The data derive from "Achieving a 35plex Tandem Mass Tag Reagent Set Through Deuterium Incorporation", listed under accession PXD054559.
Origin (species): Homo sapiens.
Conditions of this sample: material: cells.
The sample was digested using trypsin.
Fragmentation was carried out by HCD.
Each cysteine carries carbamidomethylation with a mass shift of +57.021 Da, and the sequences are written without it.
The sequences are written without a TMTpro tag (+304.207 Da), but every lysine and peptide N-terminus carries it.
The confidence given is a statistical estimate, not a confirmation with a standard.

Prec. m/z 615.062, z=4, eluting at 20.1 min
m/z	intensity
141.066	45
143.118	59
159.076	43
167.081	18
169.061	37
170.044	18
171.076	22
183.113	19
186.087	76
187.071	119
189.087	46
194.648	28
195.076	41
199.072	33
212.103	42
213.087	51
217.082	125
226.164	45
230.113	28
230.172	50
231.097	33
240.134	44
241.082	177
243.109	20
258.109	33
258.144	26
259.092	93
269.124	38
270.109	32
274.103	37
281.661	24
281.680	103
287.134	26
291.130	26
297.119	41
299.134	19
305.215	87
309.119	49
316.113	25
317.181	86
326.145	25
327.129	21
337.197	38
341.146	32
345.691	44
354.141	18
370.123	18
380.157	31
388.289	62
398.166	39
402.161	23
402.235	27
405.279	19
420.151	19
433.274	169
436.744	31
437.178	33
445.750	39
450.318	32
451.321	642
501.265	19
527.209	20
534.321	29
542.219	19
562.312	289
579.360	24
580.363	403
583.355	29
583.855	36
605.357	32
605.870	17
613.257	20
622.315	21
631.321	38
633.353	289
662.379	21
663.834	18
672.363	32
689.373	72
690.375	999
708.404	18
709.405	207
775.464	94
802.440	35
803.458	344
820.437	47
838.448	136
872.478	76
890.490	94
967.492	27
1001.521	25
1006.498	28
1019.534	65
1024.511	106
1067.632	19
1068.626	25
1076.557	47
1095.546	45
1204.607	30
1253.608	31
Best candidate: QEAGISEGQGTAGEEEEK
Match confidence: almost certain, 99%
Other possibilities: none in contention
Modified residues: only the fixed ones
Formula: C89[13C]14H167N23[15N]4O41
Calculated mass: 2456.2164 Da
Explained intensity: 79%
Bond coverage: 16 of 17
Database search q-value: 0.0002
From protein: Density-regulated protein (DENR, O43583)
Species: Homo sapiens
Neutral mass: 2456.219 Da
Assignments: 141.066 [int GT-H2O]; 159.076 [int GT]; 169.061 [int EG-H2O]; 186.087 [int GQ]; 187.071 [int EG]; 189.087 [int SE-CO]; 199.072 [int SE-H2O]; 212.103 [int GTA-H2O]; 217.082 [int SE]; 226.164 [y1²⁺]; 230.113 [int GTA]; 231.097 [int EE-CO]; 240.134 [int GIS-H2O]; 241.082 [int EE-H2O]; 243.109 [int GQG]; 258.109 [int EAG]; 258.144 [int GIS]; 259.092 [int EE]; 269.124 [int QGT-H2O]; 274.103 [int SEG]; 281.680 [y2-H2O²⁺]; 287.134 [int QGT]; 305.215 [tag ion]; 316.113 [int GEE]; 402.161 [int SEGQ]; 405.279 [a1]; 433.274 [b1]; 451.321 [y1]; 534.321 [a2]; 562.312 [b2]; 580.363 [y2]; 605.357 [a3]; 633.353 [b3]; 662.379 [a4]; 672.363 [b4-H2O]; 690.375 [b4]; 709.405 [y3]; 775.464 [a5]; 803.458 [b5]; 820.437 [y4-H2O]; 838.448 [y4]; 872.478 [b6-H2O]; 890.490 [b6]; 967.492 [y5]; 1001.521 [b7-H2O]; 1006.498 [y6-H2O]; 1019.534 [b7]; 1024.511 [y6]; 1076.557 [b8]; 1095.546 [y7]; 1204.607 [b9]; 1253.608 [y9]